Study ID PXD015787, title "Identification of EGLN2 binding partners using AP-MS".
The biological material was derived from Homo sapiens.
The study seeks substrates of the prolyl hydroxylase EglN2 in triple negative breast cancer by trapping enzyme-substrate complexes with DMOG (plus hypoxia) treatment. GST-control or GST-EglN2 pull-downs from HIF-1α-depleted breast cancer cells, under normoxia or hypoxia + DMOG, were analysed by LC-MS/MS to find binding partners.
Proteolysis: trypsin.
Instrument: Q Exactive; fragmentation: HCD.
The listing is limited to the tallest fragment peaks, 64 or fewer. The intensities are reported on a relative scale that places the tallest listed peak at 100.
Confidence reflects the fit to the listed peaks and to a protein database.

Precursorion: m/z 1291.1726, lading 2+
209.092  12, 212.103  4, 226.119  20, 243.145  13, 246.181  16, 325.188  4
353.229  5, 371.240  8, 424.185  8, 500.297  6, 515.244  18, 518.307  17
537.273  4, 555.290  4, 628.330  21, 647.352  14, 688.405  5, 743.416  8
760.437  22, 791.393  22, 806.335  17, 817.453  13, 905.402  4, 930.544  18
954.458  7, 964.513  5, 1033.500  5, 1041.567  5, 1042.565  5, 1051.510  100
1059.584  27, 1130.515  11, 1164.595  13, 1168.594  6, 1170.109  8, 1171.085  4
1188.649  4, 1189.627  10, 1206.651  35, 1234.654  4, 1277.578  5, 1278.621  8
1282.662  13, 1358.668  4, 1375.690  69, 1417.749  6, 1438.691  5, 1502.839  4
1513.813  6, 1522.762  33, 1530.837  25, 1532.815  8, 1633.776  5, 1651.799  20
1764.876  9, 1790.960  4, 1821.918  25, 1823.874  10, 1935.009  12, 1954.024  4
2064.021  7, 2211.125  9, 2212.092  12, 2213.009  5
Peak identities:
* 246.181 = y2
* 515.244 = y5
* 628.330 = y6
* 791.393 = y7
* 954.458 = y8
* 1051.510 = y9
* 1164.595 = y10
* 1278.621 = y11
* 1375.690 = y12
* 1522.762 = y13
* 1651.799 = y14
* 1764.876 = y15
* 1821.918 = y16
* 1935.009 = y17
* 2064.021 = y18
* 2211.125 = y19
* 1170.109 = y20^2
* 243.145 = b2
* 371.240 = b3
* 518.307 = b4
* 647.352 = b5
* 760.437 = b6
* 817.453 = b7
* 930.544 = b8
* 1059.584 = b9
* 1206.651 = b10
* 1417.749 = b12
* 1530.837 = b13
* 1790.960 = b15
* 1954.024 = b16
* 1168.594 = b20^2
* 325.188 = y3-18
* 1033.500 = y9-18
* 1358.668 = y12-17
* 1633.776 = y14-18
* 226.119 = b2-17
* 353.229 = b3-18
* 500.297 = b4-18
* 743.416 = b6-17
* 1041.567 = b9-18
* 1042.565 = b9-17
* 1188.649 = b10-18
* 1189.627 = b10-17
* 1513.813 = b13-17
* 1502.839 = a13
* 1282.662 = precursor-17^2
* 212.103 = int(PN)
* 424.185 = int(PYY)
* 537.273 = int(LPYY)
Matches:
* NKKFELGLEFPNLPYYIDGD[-18.0106]VK (confidence 0.50)
* NKKFELGLEFPNLPYYID[-18.0106]GDVK (confidence 0.35)
These differ only in where the modification sits.
Protein match: Glutathione S-transferase class-mu 26 kDa isozyme (P08515)